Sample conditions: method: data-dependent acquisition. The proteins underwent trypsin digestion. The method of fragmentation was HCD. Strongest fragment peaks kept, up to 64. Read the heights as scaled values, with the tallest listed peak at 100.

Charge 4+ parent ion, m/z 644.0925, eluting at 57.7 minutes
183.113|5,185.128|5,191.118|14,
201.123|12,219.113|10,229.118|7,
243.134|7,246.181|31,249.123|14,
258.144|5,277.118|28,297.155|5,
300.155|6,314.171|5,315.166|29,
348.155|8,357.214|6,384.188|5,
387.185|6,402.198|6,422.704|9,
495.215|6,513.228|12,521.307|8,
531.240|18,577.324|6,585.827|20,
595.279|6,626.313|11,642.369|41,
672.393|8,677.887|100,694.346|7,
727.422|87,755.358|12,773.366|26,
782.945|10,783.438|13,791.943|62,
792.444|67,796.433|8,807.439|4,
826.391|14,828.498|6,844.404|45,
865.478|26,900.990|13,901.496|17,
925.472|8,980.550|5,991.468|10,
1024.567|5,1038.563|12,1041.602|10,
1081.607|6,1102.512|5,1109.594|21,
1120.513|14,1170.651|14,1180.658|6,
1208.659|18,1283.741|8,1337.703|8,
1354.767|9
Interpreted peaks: 246.181 [y2] | 672.393 [y6] | 828.498 [y7] | 1041.602 [y9] | 521.307 [y9 2+] | 1170.651 [y10] | 585.827 [y10 2+] | 1283.741 [y11] | 642.369 [y11 2+] | 1354.767 [y12] | 677.887 [y12 2+] | 727.422 [y13 2+] | 791.943 [y14 2+] | 865.478 [y15 2+] | 577.324 [y15 3+] | 900.990 [y16 2+] | 315.166 [b3] | 402.198 [b4] | 531.240 [b5] | 773.366 [b7] | 387.185 [b7 2+] | 844.404 [b8] | 422.704 [b8 2+] | 991.468 [b9] | 1120.513 [b10] | 357.214 [y3-H2O] | 782.945 [y14-H2O 2+] | 297.155 [b3-H2O] | 384.188 [b4-H2O] | 513.228 [b5-H2O] | 626.313 [b6-H2O] | 755.358 [b7-H2O] | 826.391 [b8-H2O] | 1102.512 [b10-H2O] | 183.113 [internal-TV-H2O] | 185.128 [internal-AL] | 191.118 [internal-AF-CO] | 201.123 [internal-TV] | 219.113 [internal-AF] | 229.118 [internal-EV] | 243.134 [internal-EL] | 249.123 [internal-FE-CO] | 258.144 [internal-K[+42.0106]S] | 277.118 [internal-FE] | 300.155 [internal-EVA] | 314.171 [internal-LEA] | 348.155 [internal-EAF] | 792.444 [y14 2+ isotope] | 901.496 [y16 2+ isotope]
Top candidate: SGK[+42.0106]SELEAFEVALENVRPTVEVK (prob. 0.50) or [+42.0106]-SGKSELEAFEVALENVRPTVEVK (prob. 0.35)
Precursor neutral mass: 2572.341 Da